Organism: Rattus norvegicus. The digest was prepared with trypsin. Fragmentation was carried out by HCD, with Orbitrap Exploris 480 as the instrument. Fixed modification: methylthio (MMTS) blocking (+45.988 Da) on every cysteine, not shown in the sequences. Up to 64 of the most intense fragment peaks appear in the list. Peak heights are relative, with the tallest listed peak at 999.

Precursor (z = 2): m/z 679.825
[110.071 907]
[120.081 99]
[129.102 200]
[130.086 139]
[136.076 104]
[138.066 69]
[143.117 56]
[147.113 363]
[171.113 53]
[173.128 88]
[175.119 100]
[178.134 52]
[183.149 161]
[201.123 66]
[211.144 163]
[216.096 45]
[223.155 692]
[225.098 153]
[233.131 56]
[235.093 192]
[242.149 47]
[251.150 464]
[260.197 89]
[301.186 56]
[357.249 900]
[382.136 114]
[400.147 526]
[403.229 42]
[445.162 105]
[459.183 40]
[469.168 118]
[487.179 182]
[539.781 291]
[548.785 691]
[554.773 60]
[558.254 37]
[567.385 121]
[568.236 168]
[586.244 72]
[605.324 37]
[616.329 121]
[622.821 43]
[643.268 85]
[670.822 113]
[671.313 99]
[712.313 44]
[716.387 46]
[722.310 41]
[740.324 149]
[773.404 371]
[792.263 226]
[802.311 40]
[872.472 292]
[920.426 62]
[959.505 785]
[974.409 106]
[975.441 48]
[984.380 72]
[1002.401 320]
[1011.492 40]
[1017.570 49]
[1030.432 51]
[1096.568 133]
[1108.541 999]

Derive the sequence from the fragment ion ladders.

The neutral mass calculated from the precursor m/z 679.825 and charge 2+ is 1357.635 Da.

The y ladder begins at 19.018 (water plus a proton) and is read from the C-terminus:
y1 147.113: +128.095 = K
y2 260.197: +113.084 = L/I
y3 357.249: +97.052 = P
y5 567.385: +210.136 = possibly L/I + P (order not shown)
y6 716.387: +149.002 = C(+45.99)
y7 773.404: +57.017 = G
y8 872.472: +99.068 = V
y9 959.505: +87.033 = S
y10 1096.568: +137.063 = H
Step from the final y ion to the whole peptide (MH+): 262.07 = possibly C(+45.99) + L/I, or D + M(+15.99), or M + M (order not shown)

b series, N-terminal residue first, counted from a proton (1.007):
b ion 400.147: +399.140 = a gap that this step does not resolve
b ion 487.179: +87.032 = S
b ion 586.244: +99.065 = V
b ion 643.268: +57.024 = G
b ion 792.263: +148.995 = C(+45.99)
b ion 1002.401: +210.138 = possibly L/I + P (order not shown)
Step from the final b ion to the whole peptide (MH+ - H2O): 338.23 = a gap that this step does not resolve

The steps fix [gap 262.07]HSVGC[gap 210.138]PLK, where a mass stands for residues that they leave open. L is written for L/I.

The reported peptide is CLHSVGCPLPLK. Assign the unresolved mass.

C(+45.99)L accounts for the 262.07 gap (calc. 262.081).
PL accounts for the 210.138 gap (calc. 210.137).
Its calculated mass is 1357.638 Da, and the precursor gives 1357.635.

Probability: 99%
Peak labels:
110.071 imm. H
129.102 y1-H2O+
130.086 y1-NH3+
147.113 y1+
183.149 internal-PL-CO
211.144 internal-PL
223.155 internal-LH-CO
225.098 internal-HS
235.093 a2+
251.150 internal-LH
260.197 y2+
357.249 y3+
382.136 b3-H2O+
400.147 b3+
445.162 b8++
459.183 a4+
469.168 b4-H2O+
487.179 b4+
539.781 y10-H2O++
548.785 y10++
558.254 a5+
567.385 y5+
568.236 b5-H2O+
586.244 b5+
605.324 y11++
643.268 b6+
670.822 prec-H2O++
671.313 prec-NH3++
716.387 y6+
773.404 y7+
792.263 b7+
872.472 y8+
959.505 y9+
974.409 a9+
1002.401 b9+
1096.568 y10+